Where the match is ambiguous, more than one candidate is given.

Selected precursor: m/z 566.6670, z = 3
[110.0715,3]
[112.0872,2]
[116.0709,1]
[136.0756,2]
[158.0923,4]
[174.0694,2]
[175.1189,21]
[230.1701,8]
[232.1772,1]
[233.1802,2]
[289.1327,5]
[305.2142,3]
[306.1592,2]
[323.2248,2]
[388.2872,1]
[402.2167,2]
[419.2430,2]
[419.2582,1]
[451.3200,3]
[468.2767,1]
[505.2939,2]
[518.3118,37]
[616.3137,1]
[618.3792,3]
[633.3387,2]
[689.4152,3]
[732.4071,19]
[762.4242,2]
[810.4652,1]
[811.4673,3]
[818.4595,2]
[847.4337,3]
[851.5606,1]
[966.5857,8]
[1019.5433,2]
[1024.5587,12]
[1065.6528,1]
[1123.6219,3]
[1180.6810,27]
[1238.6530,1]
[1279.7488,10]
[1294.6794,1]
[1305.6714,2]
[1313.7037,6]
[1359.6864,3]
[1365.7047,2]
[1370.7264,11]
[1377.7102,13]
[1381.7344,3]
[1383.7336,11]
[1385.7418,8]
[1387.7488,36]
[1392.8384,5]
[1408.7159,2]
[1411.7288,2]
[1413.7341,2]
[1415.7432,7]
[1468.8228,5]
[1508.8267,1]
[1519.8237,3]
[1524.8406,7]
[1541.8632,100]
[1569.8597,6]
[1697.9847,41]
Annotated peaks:
175.1189,y1 +R
306.1592,y2 +M
419.2430,y3 +L
518.3118,y4 +V
633.3387,y5 +D
732.4071,y6 +V
847.4337,y7 +D
419.2582,b1 +(tmtpro)-N
851.5606,b2 +K(tmtpro)
966.5857,b3 +D
1065.6528,b4 +V
1180.6810,b5 +D
1279.7488,b6 +V
1392.8384,b7 +L
158.0923,y1-NH3
289.1327,y2-NH3
402.2167,y3-NH3
616.3137,y5-NH3
1697.9847,parent
112.0872,imm(R-NH3)
305.2142,tag ion
Best hit: (tmtpro)-NK(tmtpro)DVDVLMR, 99%
Mods: a TMTpro tag on the N-terminus and a TMTpro tag on K2
Molecular formula: C61[13C]14H130N16[15N]4O21S
Monoisotopic mass: 1696.9791 Da
Mass error: +0.0 ppm
Share of listed intensity explained: 40%
Bonds covered: 8 of 8
Protein: G-rich sequence factor 1 (GRSF1, A0A9F2RAJ3)
Taxon: Python bivittatus
Observed mass: 1696.979 Da
Residues whose order the peaks leave open: none

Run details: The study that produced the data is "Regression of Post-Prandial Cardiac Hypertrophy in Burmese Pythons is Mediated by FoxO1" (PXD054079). Sample: Python bivittatus. Sample conditions: material: heart ventricle tissue; mixed: pooled feeding timepoints (TMT multiplex). The sample was digested using trypsin. Which instrument? Q Exactive HF-X. Fragment m/z values are singly charged equivalents where a charge could be assigned, and as recorded otherwise.